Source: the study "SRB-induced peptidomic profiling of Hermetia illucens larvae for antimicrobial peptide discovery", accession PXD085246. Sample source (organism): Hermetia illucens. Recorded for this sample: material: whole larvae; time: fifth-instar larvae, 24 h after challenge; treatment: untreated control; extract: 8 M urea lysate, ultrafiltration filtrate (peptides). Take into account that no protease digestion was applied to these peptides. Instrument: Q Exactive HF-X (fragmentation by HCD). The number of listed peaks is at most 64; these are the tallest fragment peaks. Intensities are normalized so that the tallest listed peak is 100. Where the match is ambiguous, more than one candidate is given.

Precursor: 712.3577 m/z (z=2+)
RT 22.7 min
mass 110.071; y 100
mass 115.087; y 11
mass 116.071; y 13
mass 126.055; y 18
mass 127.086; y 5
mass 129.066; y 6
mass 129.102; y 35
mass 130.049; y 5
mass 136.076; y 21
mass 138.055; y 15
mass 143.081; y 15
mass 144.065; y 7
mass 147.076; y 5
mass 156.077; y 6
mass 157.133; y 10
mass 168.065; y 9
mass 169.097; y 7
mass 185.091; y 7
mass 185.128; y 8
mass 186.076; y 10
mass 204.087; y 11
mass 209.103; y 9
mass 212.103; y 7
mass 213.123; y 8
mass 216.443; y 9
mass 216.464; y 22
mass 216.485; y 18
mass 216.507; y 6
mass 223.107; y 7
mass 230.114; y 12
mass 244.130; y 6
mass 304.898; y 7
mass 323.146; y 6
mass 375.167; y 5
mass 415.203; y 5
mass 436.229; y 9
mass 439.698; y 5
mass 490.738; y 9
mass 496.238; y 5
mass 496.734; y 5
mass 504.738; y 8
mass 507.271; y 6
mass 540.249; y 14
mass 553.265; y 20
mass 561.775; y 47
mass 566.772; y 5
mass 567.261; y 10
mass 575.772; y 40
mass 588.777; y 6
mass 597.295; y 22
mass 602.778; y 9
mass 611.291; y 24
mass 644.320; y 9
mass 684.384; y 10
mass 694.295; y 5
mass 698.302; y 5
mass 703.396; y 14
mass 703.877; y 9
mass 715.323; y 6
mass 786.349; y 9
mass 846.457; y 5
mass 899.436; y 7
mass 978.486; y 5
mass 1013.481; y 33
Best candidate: AASYNAHAINHAIA
Confidence: confident
Calculated mass: 1422.7004 Da; Error: +0.3 ppm; Precursor neutral mass: 1422.701 Da; Order taken from the database: Y4-A6, I13-A14
What each peak is:
mass 110.071; y 100; label imm(H)
mass 115.087; y 11; label a(2)
mass 116.071; y 13; label ?
mass 126.055; y 18; label ?
mass 127.086; y 5; label ?
mass 129.066; y 6; label ?
mass 129.102; y 35; label ?
mass 130.049; y 5; label ?
mass 136.076; y 21; label imm(Y)
mass 138.055; y 15; label ?
mass 143.081; y 15; label b(2)
mass 144.065; y 7; label ?
mass 147.076; y 5; label ?
mass 156.077; y 6; label ?
mass 157.133; y 10; label ?
mass 168.065; y 9; label ?
mass 169.097; y 7; label ?
mass 185.091; y 7; label ?
mass 185.128; y 8; label y(2)-H2O
mass 186.076; y 10; label ?
mass 204.087; y 11; label ?
mass 209.103; y 9; label ?
mass 212.103; y 7; label b(3)-H2O
mass 213.123; y 8; label ?
mass 216.443; y 9; label ?
mass 216.464; y 22; label ?
mass 216.485; y 18; label ?
mass 216.507; y 6; label ?
mass 223.107; y 7; label ?
mass 230.114; y 12; label b(3)
mass 244.130; y 6; label ?
mass 304.898; y 7; label ?
mass 323.146; y 6; label int. NAH
mass 375.167; y 5; label b(4)-H2O
mass 415.203; y 5; label ?
mass 436.229; y 9; label int. HAIN
mass 439.698; y 5; label ?
mass 490.738; y 9; label ?
mass 496.238; y 5; label ?
mass 496.734; y 5; label ?
mass 504.738; y 8; label ?
mass 507.271; y 6; label ?
mass 540.249; y 14; label ?
mass 553.265; y 20; label ?
mass 561.775; y 47; label ?
mass 566.772; y 5; label b(11)-H2O 2+
mass 567.261; y 10; label b(11)-NH3 2+
mass 575.772; y 40; label b(11) 2+
mass 588.777; y 6; label ?
mass 597.295; y 22; label ?
mass 602.778; y 9; label b(12)-NH3 2+
mass 611.291; y 24; label b(12) 2+
mass 644.320; y 9; label ?
mass 684.384; y 10; label ?
mass 694.295; y 5; label ?
mass 698.302; y 5; label ?
mass 703.396; y 14; label ?
mass 703.877; y 9; label ?
mass 715.323; y 6; label b(7)
mass 786.349; y 9; label b(8)
mass 846.457; y 5; label y(8)
mass 899.436; y 7; label b(9)
mass 978.486; y 5; label ?
mass 1013.481; y 33; label b(10)